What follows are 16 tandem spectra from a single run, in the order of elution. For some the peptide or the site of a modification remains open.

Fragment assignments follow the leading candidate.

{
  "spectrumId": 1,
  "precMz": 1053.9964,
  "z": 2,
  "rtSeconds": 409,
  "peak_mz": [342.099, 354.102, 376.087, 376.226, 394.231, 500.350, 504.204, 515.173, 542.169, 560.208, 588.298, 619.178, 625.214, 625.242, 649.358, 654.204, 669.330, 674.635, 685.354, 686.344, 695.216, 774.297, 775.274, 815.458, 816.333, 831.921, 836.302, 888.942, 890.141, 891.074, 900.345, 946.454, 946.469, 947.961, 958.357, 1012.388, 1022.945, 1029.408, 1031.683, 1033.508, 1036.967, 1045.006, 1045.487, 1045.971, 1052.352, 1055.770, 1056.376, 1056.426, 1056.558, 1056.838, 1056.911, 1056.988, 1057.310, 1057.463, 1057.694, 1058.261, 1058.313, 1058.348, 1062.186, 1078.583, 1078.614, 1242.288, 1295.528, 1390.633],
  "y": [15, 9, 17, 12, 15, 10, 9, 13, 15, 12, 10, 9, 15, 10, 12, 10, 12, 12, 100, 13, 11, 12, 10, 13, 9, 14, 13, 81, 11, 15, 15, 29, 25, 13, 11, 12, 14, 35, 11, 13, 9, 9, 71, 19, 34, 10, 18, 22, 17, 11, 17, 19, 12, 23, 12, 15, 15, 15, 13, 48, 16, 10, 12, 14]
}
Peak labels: 588.298 -> y5 | 685.354 -> y6 | 1078.614 -> y10 | 831.921 -> y16^2+ | 888.942 -> y17^2+ | 946.469 -> y18^2+ | 774.297 -> b7 | 958.357 -> b9 | 1029.408 -> b10 | 542.169 -> b5-NH3 | 1012.388 -> b10-NH3 | 1045.006 -> parent-H2O^2+ | 1045.487 -> parent-NH3^2+
Suggested sequence: NTN(deam)NNQSPSAPPAKPPSTQR, toss-up; alternatively NTNN(deam)NQSPSAPPAKPPSTQR, long shot

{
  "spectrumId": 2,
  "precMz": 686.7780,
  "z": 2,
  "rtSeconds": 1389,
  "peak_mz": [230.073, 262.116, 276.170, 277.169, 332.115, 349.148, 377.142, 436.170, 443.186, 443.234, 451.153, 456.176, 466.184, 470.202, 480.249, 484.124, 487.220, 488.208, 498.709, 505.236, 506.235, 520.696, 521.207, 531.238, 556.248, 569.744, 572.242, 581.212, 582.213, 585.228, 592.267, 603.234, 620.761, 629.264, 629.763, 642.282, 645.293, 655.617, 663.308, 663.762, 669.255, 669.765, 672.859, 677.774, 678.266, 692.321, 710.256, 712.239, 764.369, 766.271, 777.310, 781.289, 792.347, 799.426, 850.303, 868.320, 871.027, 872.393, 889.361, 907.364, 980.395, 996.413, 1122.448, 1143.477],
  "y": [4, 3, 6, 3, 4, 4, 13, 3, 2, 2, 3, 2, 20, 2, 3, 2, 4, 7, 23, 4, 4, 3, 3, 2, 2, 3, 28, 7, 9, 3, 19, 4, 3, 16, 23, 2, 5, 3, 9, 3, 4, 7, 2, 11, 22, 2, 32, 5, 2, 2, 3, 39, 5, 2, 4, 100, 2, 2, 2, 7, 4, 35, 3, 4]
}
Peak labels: 466.184 -> y3 | 581.212 -> y4 | 710.256 -> y5 | 781.289 -> y6 | 868.320 -> y7 | 996.413 -> y8 | 498.709 -> y8^2+ | 1143.477 -> y9 | 572.242 -> y9^2+ | 629.264 -> y10^2+ | 230.073 -> b2 | 377.142 -> b3 | 505.236 -> b4 | 592.267 -> b5 | 663.308 -> b6 | 792.347 -> b7 | 907.364 -> b8 | 850.303 -> y7-H2O | 620.761 -> y10-NH3^2+ | 487.220 -> b4-H2O | 488.208 -> b4-NH3 | 645.293 -> b6-H2O | 889.361 -> b8-H2O | 349.148 -> a3 | 677.774 -> parent-H2O^2+ | 678.266 -> parent-NH3^2+ | 262.116 -> internal NF | 276.170 -> internal FK | 629.763 -> y10^2+ 13C
Suggested sequence: N(deam)NFKSAEDC(cam)MR, very likely
Theoretical neutral mass: 1371.5547 Da
Stretches of unproven order: C9-R11

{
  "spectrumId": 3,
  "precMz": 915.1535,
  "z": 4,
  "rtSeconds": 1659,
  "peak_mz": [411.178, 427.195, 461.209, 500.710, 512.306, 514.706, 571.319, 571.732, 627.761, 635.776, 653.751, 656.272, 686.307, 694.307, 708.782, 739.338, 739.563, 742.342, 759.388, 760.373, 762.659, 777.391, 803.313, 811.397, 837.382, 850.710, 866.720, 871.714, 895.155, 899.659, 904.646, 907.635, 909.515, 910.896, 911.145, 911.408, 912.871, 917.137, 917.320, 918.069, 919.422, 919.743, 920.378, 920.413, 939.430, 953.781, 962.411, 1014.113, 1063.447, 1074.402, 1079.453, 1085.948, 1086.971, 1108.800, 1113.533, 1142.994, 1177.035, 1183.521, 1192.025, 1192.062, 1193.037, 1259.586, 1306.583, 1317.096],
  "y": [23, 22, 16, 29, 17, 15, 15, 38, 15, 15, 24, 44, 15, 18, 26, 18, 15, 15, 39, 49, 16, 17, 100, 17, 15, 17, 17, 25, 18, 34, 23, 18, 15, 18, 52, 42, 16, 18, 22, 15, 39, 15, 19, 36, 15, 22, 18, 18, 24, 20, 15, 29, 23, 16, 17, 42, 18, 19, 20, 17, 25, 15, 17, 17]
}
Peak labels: 571.319 -> y5 | 759.388 -> y7 | 919.422 -> y8 | 742.342 -> y20^3+ | 1177.035 -> y21^2+ | 411.178 -> b3 | 656.272 -> b6 | 803.313 -> b7 | 514.706 -> b9^2+ | 571.732 -> b10^2+ | 1085.948 -> b19^2+ | 1192.062 -> b21^2+ | 1306.583 -> y23-H2O^2+ | 708.782 -> b12-NH3^2+ | 1183.521 -> b21-NH3^2+ | 910.896 -> parent-NH3^4+ | 911.145 -> parent-NH3^4+ 13C
Suggested sequence: C(cam)IHSSAM(ox)PQNYQDSLGHEVIVNNQC(cam)STNS(-h2o)LQK, long shot; alternatively C(cam)IHSSAM(ox)PQNYQDSLGHEVIVNNQC(cam)ST(-h2o)NSLQK, long shot; alternatively C(cam)IHSSAM(ox)PQNYQDSLGHEVIVNNQC(cam)S(-h2o)TNSLQK, long shot

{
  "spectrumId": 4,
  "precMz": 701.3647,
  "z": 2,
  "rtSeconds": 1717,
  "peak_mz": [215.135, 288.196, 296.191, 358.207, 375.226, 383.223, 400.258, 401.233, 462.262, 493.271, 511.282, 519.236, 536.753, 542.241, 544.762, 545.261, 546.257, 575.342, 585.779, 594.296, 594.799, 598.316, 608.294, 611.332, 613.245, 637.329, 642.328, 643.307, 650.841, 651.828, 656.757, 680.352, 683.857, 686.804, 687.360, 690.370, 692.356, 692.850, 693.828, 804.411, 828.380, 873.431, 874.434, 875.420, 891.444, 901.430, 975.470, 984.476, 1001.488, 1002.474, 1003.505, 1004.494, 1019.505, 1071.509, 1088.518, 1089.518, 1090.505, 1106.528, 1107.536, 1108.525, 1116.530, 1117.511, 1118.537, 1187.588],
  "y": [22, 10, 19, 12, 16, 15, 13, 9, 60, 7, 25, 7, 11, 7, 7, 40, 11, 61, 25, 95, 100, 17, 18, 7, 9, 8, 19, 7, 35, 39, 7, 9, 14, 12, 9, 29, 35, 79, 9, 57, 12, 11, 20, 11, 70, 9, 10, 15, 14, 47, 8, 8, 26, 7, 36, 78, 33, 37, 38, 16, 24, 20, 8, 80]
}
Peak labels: 288.196 -> y2 | 375.226 -> y3 | 462.262 -> y4 | 575.342 -> y5 | 690.370 -> y6 | 804.411 -> y7 | 891.444 -> y8 | 1019.505 -> y9 | 1088.518 -> y10 | 544.762 -> y10^2+ | 1187.588 -> y11 | 594.296 -> y11^2+ | 650.841 -> y12^2+ | 215.135 -> b2 | 383.223 -> b4 | 511.282 -> b5 | 598.316 -> b6 | 358.207 -> y3-NH3 | 873.431 -> y8-H2O | 1001.488 -> y9-H2O | 1002.474 -> y9-NH3 | 1071.509 -> y10-NH3 | 585.779 -> y11-NH3^2+ | 642.328 -> y12-NH3^2+ | 296.191 -> b3-H2O | 493.271 -> b5-H2O | 692.356 -> parent-H2O^2+ | 692.850 -> parent-NH3^2+ | 401.233 -> internal LSSL | 594.799 -> y11^2+ 13C
Suggested sequence: TLVS(-h2o)QSNDLSSLR, likely

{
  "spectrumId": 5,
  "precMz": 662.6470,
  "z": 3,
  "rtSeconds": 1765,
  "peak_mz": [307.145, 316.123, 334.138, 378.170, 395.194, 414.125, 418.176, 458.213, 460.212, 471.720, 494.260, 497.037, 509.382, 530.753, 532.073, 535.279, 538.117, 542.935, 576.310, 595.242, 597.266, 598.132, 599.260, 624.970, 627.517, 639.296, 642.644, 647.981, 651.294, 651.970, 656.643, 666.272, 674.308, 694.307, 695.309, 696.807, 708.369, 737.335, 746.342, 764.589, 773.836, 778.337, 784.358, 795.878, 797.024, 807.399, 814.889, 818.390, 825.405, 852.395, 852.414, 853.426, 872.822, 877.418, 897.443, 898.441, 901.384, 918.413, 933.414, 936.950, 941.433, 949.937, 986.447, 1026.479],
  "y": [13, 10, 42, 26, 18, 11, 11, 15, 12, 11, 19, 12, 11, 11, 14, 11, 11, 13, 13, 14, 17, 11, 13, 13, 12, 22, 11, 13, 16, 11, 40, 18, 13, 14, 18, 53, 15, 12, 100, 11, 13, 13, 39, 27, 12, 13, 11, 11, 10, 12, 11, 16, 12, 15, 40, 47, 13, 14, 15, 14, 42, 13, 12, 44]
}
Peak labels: 307.145 -> y2 | 784.358 -> y6 | 897.443 -> y7 | 1026.479 -> y8 | 639.296 -> y10^2+ | 696.807 -> y11^2+ | 746.342 -> y12^2+ | 795.878 -> y13^2+ | 852.414 -> y14^2+ | 418.176 -> y3-NH3 | 737.335 -> y12-H2O^2+ | 378.170 -> b4-H2O | 576.310 -> b6-H2O | 471.720 -> b9-H2O^2+ | 656.643 -> parent-H2O^3+
Suggested sequence: N(-nh3)GQLVVDNHEISVYQC(cam)K, toss-up; alternatively NGQ(-nh3)LVVDNHEISVYQC(cam)K, long shot

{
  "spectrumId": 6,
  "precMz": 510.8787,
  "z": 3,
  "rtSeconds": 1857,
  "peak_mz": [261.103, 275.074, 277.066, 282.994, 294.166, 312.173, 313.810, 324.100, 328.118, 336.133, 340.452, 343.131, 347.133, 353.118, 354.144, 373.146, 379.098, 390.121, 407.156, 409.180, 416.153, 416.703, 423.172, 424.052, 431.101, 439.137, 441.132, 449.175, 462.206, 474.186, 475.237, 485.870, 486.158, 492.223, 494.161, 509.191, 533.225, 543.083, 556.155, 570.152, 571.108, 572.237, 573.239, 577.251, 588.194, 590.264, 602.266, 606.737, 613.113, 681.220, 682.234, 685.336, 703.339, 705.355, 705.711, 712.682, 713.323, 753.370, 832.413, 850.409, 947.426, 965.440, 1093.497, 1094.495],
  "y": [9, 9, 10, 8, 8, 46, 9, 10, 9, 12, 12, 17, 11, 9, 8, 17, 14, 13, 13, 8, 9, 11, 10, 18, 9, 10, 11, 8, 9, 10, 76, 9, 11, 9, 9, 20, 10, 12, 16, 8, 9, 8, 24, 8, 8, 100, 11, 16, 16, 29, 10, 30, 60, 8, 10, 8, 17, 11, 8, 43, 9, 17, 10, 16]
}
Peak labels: 312.173 -> y2 | 475.237 -> y3 | 590.264 -> y4 | 703.339 -> y5 | 850.409 -> y6 | 965.440 -> y7 | 1093.497 -> y8 | 275.074 -> b2 | 681.220 -> b5 | 294.166 -> y2-H2O | 573.239 -> y4-NH3 | 685.336 -> y5-H2O | 832.413 -> y6-H2O | 416.703 -> y6-H2O^2+ | 947.426 -> y7-H2O | 324.100 -> internal C(cam)Y | 416.153 -> internal DYH
Suggested sequence: NC(cam)YQN(deam)FLDYHR, very likely
Theoretical neutral mass: 1529.6358 Da
Stretches of unproven order: N1-C2, H10-R11

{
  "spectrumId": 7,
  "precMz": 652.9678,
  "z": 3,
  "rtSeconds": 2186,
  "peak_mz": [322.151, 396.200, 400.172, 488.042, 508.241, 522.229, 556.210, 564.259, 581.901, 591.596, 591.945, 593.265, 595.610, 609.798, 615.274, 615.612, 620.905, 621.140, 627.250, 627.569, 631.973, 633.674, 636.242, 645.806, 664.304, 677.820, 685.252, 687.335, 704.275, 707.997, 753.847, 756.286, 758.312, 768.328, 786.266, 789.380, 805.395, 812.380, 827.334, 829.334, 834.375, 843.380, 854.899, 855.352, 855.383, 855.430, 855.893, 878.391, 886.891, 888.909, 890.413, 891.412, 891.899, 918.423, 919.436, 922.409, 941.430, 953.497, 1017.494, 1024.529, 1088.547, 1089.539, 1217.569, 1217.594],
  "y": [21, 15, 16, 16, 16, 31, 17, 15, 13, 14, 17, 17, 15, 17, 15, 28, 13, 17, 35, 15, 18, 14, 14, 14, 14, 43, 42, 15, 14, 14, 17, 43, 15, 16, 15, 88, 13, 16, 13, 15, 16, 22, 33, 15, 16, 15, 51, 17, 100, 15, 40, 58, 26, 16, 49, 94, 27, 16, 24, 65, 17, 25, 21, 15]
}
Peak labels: 322.151 -> y2 | 522.229 -> y4 | 593.265 -> y5 | 789.380 -> y7 | 918.423 -> y8 | 1017.494 -> y9 | 1088.547 -> y10 | 1217.569 -> y11 | 677.820 -> y12^2+ | 843.380 -> y15^2+ | 886.891 -> y16^2+ | 591.596 -> y16^3+ | 922.409 -> y17^2+ | 615.274 -> y17^3+ | 891.899 -> b17^2+ | 953.497 -> y9-CH4SO | 1024.529 -> y10-CH4SO | 834.375 -> y15-H2O^2+ | 854.899 -> y16-CH4SO^2+ | 878.391 -> y16-NH3^2+ | 890.413 -> y17-CH4SO^2+ | 615.612 -> y17^3+ 13C
Suggested sequence: IASEMAHEAVELT(-h2o)AAEM(ox)R, very likely
Theoretical neutral mass: 1955.9081 Da
Stretches of unproven order: E4-A6, L12-T13, A15-E16

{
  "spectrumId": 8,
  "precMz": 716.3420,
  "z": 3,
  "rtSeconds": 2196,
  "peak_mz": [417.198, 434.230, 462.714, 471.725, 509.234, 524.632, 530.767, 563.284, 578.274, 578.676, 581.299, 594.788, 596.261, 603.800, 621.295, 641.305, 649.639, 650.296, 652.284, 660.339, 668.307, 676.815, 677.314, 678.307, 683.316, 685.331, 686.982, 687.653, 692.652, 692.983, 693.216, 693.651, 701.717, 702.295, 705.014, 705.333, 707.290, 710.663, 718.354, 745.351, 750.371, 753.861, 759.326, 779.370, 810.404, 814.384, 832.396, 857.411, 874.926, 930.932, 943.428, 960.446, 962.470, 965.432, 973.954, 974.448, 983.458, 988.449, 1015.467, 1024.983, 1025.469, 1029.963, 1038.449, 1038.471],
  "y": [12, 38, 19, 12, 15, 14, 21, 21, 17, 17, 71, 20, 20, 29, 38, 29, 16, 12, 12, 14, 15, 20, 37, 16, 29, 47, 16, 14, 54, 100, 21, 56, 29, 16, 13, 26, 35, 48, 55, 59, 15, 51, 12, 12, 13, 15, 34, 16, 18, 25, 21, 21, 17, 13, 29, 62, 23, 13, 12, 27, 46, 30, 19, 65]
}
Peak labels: 434.230 -> y4 | 581.299 -> y5 | 718.354 -> y6 | 832.396 -> y7 | 960.446 -> y8 | 603.800 -> y10^2+ | 685.331 -> y11^2+ | 753.861 -> y12^2+ | 810.404 -> y13^2+ | 874.926 -> y14^2+ | 973.954 -> y16^2+ | 649.639 -> y16^3+ | 683.316 -> y17^3+ | 641.305 -> b6 | 857.411 -> b14^2+ | 417.198 -> y4-NH3 | 563.284 -> y5-H2O | 814.384 -> y7-H2O | 943.428 -> y8-NH3 | 471.725 -> y8-H2O^2+ | 594.788 -> y10-H2O^2+ | 676.815 -> y11-NH3^2+ | 745.351 -> y12-NH3^2+ | 930.932 -> y15-NH3^2+ | 965.432 -> y16-NH3^2+ | 1015.467 -> y17-H2O^2+ | 710.663 -> parent-NH3^3+ | 509.234 -> internal EELH | 974.448 -> y16^2+ 13C
Suggested sequence: VTS(-h2o)EELHYFVQNHFTSAR, toss-up; alternatively VTSE(-h2o)ELHYFVQNHFTSAR, long shot; alternatively VTSEE(-h2o)LHYFVQNHFTSAR, long shot; alternatively VT(-h2o)SEELHYFVQNHFTSAR, long shot

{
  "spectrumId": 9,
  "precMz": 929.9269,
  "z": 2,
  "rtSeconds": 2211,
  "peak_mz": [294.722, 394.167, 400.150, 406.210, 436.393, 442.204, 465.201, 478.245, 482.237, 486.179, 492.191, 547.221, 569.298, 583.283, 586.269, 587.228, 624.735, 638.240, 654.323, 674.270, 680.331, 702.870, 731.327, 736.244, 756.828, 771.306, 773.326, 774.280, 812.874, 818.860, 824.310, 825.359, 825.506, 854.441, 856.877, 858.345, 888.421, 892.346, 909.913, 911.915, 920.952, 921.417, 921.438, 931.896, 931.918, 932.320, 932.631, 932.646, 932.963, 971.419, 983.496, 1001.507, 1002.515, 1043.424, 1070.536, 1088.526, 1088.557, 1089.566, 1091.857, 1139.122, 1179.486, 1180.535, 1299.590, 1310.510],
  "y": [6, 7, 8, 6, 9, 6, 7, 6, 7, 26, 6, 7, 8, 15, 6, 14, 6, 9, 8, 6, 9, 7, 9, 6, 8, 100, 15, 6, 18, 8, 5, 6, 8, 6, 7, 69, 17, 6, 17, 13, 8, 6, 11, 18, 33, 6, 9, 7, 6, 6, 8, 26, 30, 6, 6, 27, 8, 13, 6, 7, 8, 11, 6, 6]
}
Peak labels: 486.179 -> y4 | 587.228 -> y5 | 674.270 -> y6 | 771.306 -> y7 | 858.345 -> y8 | 971.419 -> y9 | 812.874 -> y15^2+ | 680.331 -> b6 | 888.421 -> b8 | 1001.507 -> b9 | 1088.557 -> b10 | 856.877 -> b16^2+ | 983.496 -> b9-H2O | 1070.536 -> b10-H2O | 921.417 -> parent-NH3^2+ | 1002.515 -> b9 13C
Suggested sequence: YALGFQHALSPSTSTC(triox)K, very likely
Theoretical neutral mass: 1857.8567 Da
Stretches of unproven order: Y1-A2, L3-Q6, H7-A8, S14-C16

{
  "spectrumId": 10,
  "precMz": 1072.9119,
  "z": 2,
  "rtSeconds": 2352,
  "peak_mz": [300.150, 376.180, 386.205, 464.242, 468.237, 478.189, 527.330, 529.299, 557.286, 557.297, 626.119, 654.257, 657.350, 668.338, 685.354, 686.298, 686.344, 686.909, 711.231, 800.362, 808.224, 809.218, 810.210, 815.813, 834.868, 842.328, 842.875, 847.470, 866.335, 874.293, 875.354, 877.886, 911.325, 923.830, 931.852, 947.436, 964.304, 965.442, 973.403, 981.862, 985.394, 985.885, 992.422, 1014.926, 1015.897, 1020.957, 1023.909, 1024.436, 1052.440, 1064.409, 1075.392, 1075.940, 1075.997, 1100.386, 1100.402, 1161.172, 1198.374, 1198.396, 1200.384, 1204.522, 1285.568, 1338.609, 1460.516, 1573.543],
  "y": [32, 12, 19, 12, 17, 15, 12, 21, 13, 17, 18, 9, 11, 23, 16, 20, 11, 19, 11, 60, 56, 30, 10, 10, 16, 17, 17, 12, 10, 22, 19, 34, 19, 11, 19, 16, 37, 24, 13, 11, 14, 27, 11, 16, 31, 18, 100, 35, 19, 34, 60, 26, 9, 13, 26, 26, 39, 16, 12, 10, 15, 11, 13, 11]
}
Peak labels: -
Suggested sequence: no confident match

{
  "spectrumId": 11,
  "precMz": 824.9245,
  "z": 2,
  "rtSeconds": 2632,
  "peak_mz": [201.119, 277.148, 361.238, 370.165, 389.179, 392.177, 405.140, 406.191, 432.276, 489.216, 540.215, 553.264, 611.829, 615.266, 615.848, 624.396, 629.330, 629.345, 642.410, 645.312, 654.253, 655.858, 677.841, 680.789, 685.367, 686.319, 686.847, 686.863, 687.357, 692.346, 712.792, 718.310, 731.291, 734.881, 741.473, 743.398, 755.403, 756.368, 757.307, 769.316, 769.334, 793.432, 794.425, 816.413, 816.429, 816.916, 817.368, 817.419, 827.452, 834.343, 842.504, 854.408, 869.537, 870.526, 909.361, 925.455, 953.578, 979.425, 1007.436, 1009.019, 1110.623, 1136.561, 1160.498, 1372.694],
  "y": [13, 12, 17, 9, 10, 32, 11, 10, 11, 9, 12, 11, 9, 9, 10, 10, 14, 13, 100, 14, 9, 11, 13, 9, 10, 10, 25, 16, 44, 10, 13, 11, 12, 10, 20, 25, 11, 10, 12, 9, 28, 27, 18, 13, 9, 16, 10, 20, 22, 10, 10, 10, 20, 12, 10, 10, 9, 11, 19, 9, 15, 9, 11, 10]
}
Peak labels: 361.238 -> y3 | 432.276 -> y4 | 642.410 -> y6 | 741.473 -> y7 | 869.537 -> y8 | 1110.623 -> y11 | 629.345 -> y12^2+ | 1372.694 -> y13 | 686.863 -> y13^2+ | 743.398 -> y14^2+ | 277.148 -> b2 | 392.177 -> b3 | 1007.436 -> b9 | 624.396 -> y6-H2O | 677.841 -> y13-H2O^2+ | 734.881 -> y14-NH3^2+ | 615.266 -> b6-CH4SO | 816.413 -> parent-NH3^2+ | 370.165 -> internal GT(-h2o)TQ | 816.916 -> parent-NH3^2+ 13C | 817.419 -> parent-NH3^2+ 13C2
Suggested sequence: YLDM(ox)GT(-h2o)TQVPLATLK, toss-up; alternatively YLDM(ox)GTT(-h2o)QVPLATLK, toss-up

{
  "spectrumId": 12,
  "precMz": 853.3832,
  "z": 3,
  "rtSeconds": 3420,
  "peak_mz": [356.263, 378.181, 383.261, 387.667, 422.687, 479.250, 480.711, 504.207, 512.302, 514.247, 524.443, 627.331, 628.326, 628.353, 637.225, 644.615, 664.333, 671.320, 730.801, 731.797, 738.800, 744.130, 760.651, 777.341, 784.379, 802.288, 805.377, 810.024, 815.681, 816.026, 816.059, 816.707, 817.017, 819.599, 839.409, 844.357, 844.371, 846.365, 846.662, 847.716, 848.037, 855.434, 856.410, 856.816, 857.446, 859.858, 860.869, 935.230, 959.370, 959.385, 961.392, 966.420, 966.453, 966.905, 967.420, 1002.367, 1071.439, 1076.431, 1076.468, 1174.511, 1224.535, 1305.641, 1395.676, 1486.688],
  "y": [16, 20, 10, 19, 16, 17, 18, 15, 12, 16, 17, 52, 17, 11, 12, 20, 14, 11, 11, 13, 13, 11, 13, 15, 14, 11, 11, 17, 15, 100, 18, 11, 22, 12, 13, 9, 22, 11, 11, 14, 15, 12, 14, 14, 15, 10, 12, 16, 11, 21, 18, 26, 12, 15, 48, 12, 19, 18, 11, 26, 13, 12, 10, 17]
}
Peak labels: 844.371 -> y6 | 422.687 -> y6^2+ | 959.385 -> y7 | 730.801 -> y11^2+ | 860.869 -> y13^2+ | 966.420 -> y15^2+ | 1174.511 -> y19^2+ | 512.302 -> b5 | 627.331 -> b6 | 1486.688 -> b13 | 504.207 -> y3-H2O | 847.716 -> parent-NH3^3+ | 514.247 -> internal PSITD
Suggested sequence: IPSITDPNFINNC(cam)LDAHNEW(diox)R, long shot

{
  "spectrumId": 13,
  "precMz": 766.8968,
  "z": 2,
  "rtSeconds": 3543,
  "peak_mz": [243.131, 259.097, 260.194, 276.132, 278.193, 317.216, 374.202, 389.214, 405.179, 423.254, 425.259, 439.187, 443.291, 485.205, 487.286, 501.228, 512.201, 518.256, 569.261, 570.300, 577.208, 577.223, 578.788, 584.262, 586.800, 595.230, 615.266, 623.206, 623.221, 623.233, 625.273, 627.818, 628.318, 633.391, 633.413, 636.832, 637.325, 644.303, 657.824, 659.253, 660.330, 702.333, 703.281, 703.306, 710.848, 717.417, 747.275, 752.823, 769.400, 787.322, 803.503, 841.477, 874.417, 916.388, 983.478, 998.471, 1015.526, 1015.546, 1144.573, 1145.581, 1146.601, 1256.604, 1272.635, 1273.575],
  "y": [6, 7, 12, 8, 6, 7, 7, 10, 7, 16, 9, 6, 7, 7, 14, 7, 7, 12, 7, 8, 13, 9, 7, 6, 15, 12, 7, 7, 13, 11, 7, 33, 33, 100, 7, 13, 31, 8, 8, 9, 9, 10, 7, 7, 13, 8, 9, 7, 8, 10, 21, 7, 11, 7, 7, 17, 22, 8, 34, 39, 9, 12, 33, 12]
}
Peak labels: 260.194 -> y2 | 423.254 -> y3 | 633.391 -> y5 | 803.503 -> y7 | 1015.546 -> y9 | 1144.573 -> y10 | 1272.635 -> y11 | 636.832 -> y11^2+ | 389.214 -> b3 | 518.256 -> b4 | 615.266 -> b5 | 787.322 -> b7 | 1273.575 -> b11 | 627.818 -> y11-H2O^2+ | 628.318 -> y11-NH3^2+ | 501.228 -> b4-NH3 | 276.132 -> internal FQ | 374.202 -> internal PLY | 487.286 -> internal IPLY | 1145.581 -> y10 13C
Suggested sequence: LFQED(-h2o)DGIPLYLK, toss-up; alternatively LFQEDD(-h2o)GIPLYLK, long shot

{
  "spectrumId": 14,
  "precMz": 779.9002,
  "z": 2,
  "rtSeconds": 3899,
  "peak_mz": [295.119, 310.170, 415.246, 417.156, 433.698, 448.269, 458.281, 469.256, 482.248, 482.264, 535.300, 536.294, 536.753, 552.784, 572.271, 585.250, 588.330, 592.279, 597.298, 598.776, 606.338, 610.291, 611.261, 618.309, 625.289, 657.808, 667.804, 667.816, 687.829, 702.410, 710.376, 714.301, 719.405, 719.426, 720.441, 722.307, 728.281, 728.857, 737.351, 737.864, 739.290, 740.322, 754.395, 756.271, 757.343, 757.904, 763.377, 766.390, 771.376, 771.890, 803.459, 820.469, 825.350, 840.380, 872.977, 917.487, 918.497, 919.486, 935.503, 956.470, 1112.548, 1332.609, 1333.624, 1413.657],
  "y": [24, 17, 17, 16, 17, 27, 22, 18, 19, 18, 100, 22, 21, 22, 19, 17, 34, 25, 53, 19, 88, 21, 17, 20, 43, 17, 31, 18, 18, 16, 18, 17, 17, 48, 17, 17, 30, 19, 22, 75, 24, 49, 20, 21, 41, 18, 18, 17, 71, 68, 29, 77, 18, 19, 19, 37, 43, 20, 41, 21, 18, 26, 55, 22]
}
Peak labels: -
Suggested sequence: none found

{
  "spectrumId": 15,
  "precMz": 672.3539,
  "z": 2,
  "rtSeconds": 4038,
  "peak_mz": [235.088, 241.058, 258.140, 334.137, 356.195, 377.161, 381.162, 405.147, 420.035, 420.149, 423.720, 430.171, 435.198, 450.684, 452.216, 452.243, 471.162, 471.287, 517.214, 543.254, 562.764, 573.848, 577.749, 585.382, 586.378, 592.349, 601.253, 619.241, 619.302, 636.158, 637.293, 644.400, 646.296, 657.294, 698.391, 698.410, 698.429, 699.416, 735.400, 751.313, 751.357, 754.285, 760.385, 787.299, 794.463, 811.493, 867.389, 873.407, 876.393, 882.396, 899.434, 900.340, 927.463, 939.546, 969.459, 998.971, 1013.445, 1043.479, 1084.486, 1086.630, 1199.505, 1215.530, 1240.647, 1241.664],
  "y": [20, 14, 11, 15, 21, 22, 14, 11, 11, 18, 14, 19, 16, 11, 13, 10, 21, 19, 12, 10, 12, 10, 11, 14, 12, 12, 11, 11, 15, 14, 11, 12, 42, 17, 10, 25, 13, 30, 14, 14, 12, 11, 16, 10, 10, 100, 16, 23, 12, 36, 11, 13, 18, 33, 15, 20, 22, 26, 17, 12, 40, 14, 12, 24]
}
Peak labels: 471.287 -> y4 | 698.410 -> y6 | 811.493 -> y7 | 939.546 -> y8 | 1086.630 -> y9 | 646.296 -> b6 | 873.407 -> b8 | 794.463 -> y7-NH3 | 969.459 -> b9-H2O
Suggested sequence: MS(-h2o)GFQINLNPLK, toss-up

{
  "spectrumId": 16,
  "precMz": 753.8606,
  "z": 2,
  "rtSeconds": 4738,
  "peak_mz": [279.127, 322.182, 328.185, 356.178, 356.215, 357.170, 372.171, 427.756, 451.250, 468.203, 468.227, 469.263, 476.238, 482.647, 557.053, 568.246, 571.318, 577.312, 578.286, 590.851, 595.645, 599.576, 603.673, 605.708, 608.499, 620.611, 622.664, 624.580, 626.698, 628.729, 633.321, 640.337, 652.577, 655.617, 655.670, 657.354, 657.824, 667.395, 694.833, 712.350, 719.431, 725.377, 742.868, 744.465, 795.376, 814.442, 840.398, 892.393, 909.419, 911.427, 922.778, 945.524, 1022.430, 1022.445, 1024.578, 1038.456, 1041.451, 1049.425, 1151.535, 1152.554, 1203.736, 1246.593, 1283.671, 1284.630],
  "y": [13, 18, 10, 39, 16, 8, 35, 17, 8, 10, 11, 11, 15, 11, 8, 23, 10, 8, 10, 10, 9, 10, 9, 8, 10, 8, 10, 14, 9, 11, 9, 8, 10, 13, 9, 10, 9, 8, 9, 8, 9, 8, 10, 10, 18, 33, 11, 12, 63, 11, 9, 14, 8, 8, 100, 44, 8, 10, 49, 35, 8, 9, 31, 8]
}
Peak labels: 322.182 -> y2 | 568.246 -> y4 | 795.376 -> y6 | 909.419 -> y7 | 1038.456 -> y8 | 1151.535 -> y9 | 356.178 -> b3 | 469.263 -> b4 | 712.350 -> b6 | 840.398 -> b7 | 892.393 -> y7-NH3 | 1246.593 -> y10-H2O | 451.250 -> b4-H2O | 328.185 -> a3 | 356.215 -> internal IIE | 357.170 -> internal IEN
Suggested sequence: (fo)-VDIIENQVMDFR, likely

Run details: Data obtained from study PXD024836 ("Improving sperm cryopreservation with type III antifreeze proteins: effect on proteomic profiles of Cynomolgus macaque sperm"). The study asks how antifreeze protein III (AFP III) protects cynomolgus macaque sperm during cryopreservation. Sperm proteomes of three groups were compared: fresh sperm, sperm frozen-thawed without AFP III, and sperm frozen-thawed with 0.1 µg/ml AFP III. Sample conditions: organism: Macaca fascicularis; material: sperm. The peptides come from proteins digested with trypsin. Source instrument: timsTOF Pro.